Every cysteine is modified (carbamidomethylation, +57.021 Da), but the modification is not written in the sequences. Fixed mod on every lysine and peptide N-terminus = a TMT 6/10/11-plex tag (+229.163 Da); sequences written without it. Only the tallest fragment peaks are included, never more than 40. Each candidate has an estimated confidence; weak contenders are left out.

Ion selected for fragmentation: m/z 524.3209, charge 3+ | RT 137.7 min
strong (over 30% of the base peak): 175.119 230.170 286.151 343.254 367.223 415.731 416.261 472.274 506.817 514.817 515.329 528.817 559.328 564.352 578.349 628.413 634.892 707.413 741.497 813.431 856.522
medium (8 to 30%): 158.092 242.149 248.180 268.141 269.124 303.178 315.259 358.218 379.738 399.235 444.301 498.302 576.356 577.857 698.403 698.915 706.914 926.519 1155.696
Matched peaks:
m/z 175.119: y1
m/z 303.178: y2
m/z 416.261: y3
m/z 515.329: y4
m/z 628.413: y5
m/z 741.497: y6
m/z 856.522: y7
m/z 506.817: y8++
m/z 343.254: b1
m/z 444.301: b2
m/z 559.328: b3
m/z 358.218: b4++
m/z 415.731: b5++
m/z 472.274: b6++
m/z 528.817: b7++
m/z 1155.696: b8
m/z 578.349: b8++
m/z 634.892: b9++
m/z 698.915: b10++
m/z 158.092: y1-NH3
m/z 286.151: y2-NH3
m/z 399.235: y3-NH3
m/z 498.302: y4-NH3
m/z 698.403: b4-NH3
m/z 813.431: b5-NH3
m/z 926.519: b6-NH3
m/z 315.259: a1
m/z 242.149: internal LQ
m/z 230.170: tag ion
Call: LTDRDIIVLQR
Probability correct: 99%
Mods: only the fixed ones
Elemental formula: C66[13C]4H124N19[15N]O20
Bond coverage: 10 of 10
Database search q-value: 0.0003
From protein: Nitric oxide synthase-interacting protein (NOSIP, Q9Y314)
Protein positions: 268-278
Order not fixed by the main ion series: none

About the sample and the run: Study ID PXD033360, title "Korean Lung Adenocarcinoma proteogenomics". Species of origin: Homo sapiens. Sample details: material: lung tissue; clinical group: never-smoker lung adenocarcinoma without EGFR or ALK alteration; extract: tryptic peptides, high-pH reversed-phase fraction, global proteome; fraction: 22. Proteins were proteolysed with trypsin. The spectra come from Q Exactive, and fragmentation was by HCD.